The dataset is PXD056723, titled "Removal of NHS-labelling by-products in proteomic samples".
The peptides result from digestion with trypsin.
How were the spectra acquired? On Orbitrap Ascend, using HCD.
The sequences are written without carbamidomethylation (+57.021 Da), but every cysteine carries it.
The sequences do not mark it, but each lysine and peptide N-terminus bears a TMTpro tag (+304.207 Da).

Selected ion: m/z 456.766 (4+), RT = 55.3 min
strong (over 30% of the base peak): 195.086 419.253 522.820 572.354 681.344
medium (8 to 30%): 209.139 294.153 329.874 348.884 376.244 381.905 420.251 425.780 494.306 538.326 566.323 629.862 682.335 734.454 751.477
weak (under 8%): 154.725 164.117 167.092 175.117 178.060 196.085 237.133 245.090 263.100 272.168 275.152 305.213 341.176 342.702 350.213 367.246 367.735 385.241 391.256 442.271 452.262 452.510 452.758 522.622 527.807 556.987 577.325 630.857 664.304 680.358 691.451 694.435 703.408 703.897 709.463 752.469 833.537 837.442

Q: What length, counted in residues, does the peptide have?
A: 13 residues long.

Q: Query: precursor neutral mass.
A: That works out to 1823.035 Da: (m/z − 1.00728) × 4.

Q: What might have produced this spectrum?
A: NFDVGHVPIRLPR
Reliability: 0.99

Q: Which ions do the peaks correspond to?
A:
int GH-CO 167.092
y1 175.117
int GH 195.086
int HV-CO 209.139
int HV 237.133
int FD 263.100
y2 272.168
int VGH 294.153
tag ion 305.213
y8(3+) 329.874
y9(3+) 348.884
y6-NH3(2+) 367.735
y6(2+) 376.244
y10(3+) 381.905
a1 391.256
b1 419.253
y11(3+) 420.251
y7(2+) 425.780
p-H2O(4+) 452.262
p-NH3(4+) 452.510
p-NH3(4+) iso1 452.758
y8(2+) 494.306
y9(2+) 522.820
a2 538.326
b2 566.323
y10(2+) 572.354
y11(2+) 629.862
b3 681.344
y12(2+) 703.408
y6-NH3 734.454
y6 751.477
y7-NH3 833.537
b5 837.442

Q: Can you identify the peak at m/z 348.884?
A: That's y9(3+) at m/z 348.884, in other words the last 9 residues (GHVPIRLPR), charge 3+.